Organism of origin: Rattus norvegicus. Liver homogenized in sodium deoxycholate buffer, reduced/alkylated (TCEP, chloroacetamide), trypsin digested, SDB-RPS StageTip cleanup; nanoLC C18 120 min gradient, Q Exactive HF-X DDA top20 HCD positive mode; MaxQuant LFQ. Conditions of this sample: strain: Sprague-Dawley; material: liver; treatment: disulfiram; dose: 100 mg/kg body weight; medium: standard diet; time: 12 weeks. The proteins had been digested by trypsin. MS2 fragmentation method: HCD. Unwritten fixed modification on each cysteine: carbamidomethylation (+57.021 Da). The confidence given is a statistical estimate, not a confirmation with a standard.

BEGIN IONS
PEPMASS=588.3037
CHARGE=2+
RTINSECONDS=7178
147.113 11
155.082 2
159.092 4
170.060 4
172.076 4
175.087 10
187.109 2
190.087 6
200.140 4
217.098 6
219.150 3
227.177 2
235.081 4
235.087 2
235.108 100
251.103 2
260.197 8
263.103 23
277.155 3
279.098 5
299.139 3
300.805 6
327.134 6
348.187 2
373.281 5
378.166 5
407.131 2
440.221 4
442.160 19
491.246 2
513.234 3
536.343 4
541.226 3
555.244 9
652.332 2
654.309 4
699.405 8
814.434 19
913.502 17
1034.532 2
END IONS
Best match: DFVDYYLIK (99%)
Mods: none; Molecular formula: C58H82N10O16; Error: +1.5 ppm; Explained intensity: 77%; Observed mass: 1174.593 Da; Residues the ladder does not order: D1-F2
Peak assignments:
147.113 → y1 +K
260.197 → y2 +I
373.281 → y3 +L
536.343 → y4 +Y
699.405 → y5 +Y
814.434 → y6 +D
913.502 → y7 +V
263.103 → b2 +DF
235.108 → a2
227.177 → internal LI
251.103 → internal DY-CO
277.155 → internal YL
279.098 → internal DY
299.139 → internal YY-CO
327.134 → internal YY
378.166 → internal VDY
440.221 → internal YYL
442.160 → internal DYY
541.226 → internal VDYY
555.244 → internal DYYL